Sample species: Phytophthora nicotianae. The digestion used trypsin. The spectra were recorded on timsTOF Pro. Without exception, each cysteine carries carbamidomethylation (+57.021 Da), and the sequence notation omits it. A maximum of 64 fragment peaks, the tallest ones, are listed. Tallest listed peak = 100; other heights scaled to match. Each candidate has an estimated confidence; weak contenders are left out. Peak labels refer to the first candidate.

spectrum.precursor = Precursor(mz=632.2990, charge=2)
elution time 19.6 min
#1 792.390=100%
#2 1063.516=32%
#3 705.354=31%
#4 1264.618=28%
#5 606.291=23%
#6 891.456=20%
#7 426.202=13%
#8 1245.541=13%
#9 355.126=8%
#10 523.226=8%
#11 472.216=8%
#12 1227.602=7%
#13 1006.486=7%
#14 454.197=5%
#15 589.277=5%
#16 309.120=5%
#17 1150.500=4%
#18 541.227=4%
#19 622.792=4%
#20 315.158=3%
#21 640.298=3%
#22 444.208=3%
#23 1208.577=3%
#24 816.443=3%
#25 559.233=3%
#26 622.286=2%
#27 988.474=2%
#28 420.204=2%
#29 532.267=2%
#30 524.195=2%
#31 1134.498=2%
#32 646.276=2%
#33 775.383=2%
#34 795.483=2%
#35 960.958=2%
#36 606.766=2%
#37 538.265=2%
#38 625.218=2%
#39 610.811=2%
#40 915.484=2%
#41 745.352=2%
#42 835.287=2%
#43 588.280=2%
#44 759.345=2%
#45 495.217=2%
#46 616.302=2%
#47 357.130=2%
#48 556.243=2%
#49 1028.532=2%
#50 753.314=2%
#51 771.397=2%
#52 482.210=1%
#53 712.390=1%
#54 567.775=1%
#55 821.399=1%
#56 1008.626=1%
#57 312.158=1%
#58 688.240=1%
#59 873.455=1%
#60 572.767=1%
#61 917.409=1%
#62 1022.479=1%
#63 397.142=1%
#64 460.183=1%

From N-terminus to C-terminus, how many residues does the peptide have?
12 amino acid residues.

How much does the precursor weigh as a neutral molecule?
With 1.00728 as the proton mass, (m/z − 1.00728) × 2 = 1262.583 Da.

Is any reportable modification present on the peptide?
No reportable modification.

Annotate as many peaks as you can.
{"y7": 792.390, "y10": 1063.516, "y6": 705.354, "y5": 606.291, "y8": 891.456, "b4-H2O": 355.126, "y9": 1006.486, "b5-H2O": 454.197, "b6-H2O": 541.227, "b7-H2O": 640.298, "b6": 559.233, "y9-H2O": 988.474, "y4": 420.204, "y5-H2O": 588.280, "y11++": 567.775, "y8-H2O": 873.455, "int(WDGT)": 460.183}

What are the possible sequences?
1. EAGDVSVWDGTK | 0.99

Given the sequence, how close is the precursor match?
The calculated value is m/z 632.2962, and the resulting error is +4.4 ppm.